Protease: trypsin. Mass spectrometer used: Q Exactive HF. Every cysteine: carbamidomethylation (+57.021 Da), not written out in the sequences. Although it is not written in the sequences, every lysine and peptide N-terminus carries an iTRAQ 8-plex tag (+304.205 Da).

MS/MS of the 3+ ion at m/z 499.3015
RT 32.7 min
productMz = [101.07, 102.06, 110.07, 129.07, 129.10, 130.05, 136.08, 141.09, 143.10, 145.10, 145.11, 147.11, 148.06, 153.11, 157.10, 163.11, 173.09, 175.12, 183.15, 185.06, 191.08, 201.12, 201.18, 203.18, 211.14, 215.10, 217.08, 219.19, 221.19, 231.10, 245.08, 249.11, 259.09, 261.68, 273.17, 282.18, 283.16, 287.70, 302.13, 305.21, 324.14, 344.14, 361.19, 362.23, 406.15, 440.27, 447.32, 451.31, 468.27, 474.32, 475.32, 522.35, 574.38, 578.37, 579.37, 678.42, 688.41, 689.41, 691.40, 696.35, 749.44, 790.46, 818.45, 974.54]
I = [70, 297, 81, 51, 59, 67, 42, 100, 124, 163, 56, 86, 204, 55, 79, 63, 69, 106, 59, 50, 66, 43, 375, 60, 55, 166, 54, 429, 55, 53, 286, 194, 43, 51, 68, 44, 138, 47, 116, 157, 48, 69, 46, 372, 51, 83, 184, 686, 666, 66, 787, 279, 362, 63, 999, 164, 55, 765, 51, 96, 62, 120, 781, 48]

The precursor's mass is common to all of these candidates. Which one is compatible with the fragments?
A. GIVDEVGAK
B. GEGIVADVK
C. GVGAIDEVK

Candidate A: GIVDEVGAK. Count the b and y ions that match: 10 for A, 2 for B and 2 for C.

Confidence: secure, 99%
Peak labels: [(451.31, "y1"), (522.35, "y2"), (261.68, "y2++"), (579.37, "y3"), (362.23, "b1"), (475.32, "b2"), (574.38, "b3"), (689.41, "b4"), (818.45, "b5"), (974.54, "b7"), (790.46, "y5-NH3"), (447.32, "a2"), (101.07, "internal-GA-CO"), (129.07, "internal-GA"), (129.10, "internal-VG-CO"), (157.10, "internal-VG"), (215.10, "internal-VD"), (217.08, "internal-DE-CO"), (245.08, "internal-DE"), (344.14, "internal-VDE"), (102.06, "imm E"), (305.21, "intact tag")]